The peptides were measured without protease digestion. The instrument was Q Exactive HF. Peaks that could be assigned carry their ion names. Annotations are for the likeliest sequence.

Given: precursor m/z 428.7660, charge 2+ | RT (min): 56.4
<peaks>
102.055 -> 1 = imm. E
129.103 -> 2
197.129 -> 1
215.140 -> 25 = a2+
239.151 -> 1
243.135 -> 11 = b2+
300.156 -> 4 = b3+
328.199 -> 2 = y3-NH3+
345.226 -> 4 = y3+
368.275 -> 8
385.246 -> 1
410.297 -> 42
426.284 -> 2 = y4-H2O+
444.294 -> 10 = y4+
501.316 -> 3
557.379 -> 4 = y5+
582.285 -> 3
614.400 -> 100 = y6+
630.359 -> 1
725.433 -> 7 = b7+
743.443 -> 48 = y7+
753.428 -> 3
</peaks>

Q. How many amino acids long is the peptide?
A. 8 residues long.

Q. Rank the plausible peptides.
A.
1. LEGLVRGL, probability 0.99

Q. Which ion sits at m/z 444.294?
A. The peak at m/z 444.294 is y4+: the last 4 residues (VRGL), charge 1+.

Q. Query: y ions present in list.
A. y3, y4, y5, y6 and y7.